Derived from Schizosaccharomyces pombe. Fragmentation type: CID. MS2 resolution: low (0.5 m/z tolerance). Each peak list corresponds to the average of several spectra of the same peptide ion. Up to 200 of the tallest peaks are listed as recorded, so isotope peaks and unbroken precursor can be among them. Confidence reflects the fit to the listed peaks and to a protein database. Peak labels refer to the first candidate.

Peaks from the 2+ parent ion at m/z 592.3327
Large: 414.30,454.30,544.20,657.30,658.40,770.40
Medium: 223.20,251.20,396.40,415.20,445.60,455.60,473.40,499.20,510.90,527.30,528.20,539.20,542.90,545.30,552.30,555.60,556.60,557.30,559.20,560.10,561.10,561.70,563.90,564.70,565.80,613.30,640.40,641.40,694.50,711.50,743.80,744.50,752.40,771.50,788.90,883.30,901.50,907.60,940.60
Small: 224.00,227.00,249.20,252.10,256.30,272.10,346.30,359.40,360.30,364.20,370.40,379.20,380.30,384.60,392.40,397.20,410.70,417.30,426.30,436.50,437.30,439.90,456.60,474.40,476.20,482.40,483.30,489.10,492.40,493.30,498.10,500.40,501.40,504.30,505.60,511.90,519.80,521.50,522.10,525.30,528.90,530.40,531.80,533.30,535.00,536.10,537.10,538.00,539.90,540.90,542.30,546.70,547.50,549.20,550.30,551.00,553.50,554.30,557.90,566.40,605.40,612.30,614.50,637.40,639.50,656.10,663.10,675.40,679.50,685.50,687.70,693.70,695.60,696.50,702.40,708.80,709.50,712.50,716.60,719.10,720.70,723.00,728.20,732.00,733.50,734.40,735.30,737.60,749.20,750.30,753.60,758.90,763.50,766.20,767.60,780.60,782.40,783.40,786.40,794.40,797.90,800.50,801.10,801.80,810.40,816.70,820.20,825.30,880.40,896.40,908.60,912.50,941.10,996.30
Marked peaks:
| m/z | ion |
|---|---|
| 657.30 | y6 |
| 454.30 | y8^2 |
| 770.40 | y7 |
| 544.20 | y5 |
| 414.30 | b3 |
| 658.40 | y6+i |
| 527.30 | b4 |
| 771.50 | y7+i |
| 640.40 | b5 |
| 473.40 | y4 |
| 396.40 | b3-H2O |
| 545.30 | y5+i |
| 528.20 | b4+i |
| 711.50 | b6 |
| 641.40 | b5+i |
| 415.20 | b3+i |
| 474.40 | y4+i |
| 272.10 | y2 |
| 712.50 | b6+i |
| 397.20 | b3-H2O+i |
| 912.50 | b8 |
Candidates, best first:
1) YLHIIANSPR, probability 0.99
Mods: none
Formula: C54H86N16O14
Calculated monoisotopic mass: 1182.6509 Da
Cleavages seen: 6 of 9
Protein match: Phenylalanine--tRNA ligase beta subunit (frs1, O42849)
Location: 197-206
Order not fixed by the main ion series: Y1-L2, N7-S8, P9-R10